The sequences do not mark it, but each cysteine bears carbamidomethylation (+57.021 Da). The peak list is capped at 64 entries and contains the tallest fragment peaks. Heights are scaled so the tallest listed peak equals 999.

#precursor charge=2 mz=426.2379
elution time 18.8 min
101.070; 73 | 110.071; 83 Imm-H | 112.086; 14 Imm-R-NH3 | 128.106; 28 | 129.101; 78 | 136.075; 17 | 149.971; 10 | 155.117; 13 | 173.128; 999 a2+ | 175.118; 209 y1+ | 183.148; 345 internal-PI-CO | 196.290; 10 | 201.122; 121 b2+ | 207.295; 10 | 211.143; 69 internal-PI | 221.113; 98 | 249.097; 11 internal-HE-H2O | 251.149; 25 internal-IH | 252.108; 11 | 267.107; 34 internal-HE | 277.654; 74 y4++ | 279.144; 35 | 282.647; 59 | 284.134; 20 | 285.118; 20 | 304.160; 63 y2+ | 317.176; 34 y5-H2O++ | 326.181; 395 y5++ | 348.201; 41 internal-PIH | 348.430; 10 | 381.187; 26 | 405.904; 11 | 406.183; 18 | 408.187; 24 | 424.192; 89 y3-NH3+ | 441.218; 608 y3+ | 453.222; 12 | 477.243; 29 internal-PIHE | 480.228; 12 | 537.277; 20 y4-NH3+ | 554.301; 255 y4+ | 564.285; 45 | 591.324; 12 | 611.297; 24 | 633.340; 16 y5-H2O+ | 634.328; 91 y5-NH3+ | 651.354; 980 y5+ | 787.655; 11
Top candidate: TVPIHER [0.99]
Molecular formula: C37H62N12O11
Error: -5.7 ppm
Share of listed intensity explained: 87%
Backbone bonds with an ion: 5 of 6
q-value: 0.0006
Protein match: Response regulator receiver protein (Fjoh_4220, A5FC49)
Position in protein: 110-116
Observed mass: 850.461 Da
Order not fixed by the main ion series: T1-V2

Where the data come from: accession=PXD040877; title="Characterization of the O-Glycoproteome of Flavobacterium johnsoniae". Source organism: Flavobacterium johnsoniae UW101. The sample: strain: UW101; material: soluble fraction; extract: SDS-PAGE gel bands, trypsin digest. Digested with trypsin. Recorded on Orbitrap Fusion Lumos.